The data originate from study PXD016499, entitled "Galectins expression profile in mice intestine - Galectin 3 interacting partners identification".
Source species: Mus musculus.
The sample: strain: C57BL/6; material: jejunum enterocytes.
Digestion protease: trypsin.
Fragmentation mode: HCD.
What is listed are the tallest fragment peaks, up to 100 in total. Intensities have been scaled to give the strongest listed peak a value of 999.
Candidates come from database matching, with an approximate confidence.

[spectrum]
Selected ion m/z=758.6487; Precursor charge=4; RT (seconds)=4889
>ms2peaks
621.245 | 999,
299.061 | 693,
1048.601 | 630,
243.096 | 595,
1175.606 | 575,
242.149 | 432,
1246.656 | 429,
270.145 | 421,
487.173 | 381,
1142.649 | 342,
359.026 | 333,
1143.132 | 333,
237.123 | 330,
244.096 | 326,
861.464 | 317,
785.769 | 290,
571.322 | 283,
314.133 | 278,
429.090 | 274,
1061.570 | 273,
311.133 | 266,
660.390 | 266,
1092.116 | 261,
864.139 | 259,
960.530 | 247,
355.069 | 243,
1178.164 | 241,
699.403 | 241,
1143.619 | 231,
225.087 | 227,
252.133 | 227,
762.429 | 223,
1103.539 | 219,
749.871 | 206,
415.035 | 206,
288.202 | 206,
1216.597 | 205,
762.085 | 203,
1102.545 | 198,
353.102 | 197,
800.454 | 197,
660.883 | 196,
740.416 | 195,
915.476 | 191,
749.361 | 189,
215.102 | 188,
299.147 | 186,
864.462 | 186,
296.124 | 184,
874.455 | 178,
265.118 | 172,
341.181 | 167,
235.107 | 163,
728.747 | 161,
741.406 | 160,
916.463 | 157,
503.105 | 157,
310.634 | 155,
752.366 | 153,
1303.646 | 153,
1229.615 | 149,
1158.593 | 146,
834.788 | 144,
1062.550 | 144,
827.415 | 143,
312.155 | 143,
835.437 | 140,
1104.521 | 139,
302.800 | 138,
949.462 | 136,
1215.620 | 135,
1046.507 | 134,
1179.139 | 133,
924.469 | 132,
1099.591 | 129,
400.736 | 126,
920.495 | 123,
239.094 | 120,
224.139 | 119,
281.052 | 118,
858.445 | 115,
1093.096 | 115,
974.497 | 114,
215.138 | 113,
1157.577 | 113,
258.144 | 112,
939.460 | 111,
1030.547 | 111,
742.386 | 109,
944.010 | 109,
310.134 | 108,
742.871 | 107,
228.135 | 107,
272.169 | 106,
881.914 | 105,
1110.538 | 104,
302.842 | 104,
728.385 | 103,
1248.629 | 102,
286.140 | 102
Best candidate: (ac)-EAAESFATSPLSYRPVAIALDTKGPEIR
Probability correct: 80%
Alternatives: none
Marked peaks:
288.20	y2
571.32	y5
699.40	y6
800.45	y7
400.74	y7++
915.48	y8
1099.59	y10
740.42	y14++
1048.60	y19++
1092.12	y20++
1142.65	y21++
762.09	y21+++
1178.16	y22++
785.77	y22+++
834.79	y23+++
243.10	b2
314.13	b3
225.09	b2-H2O
296.12	b3-H2O
1158.59	b22-NH3++
215.10	a2
286.14	a3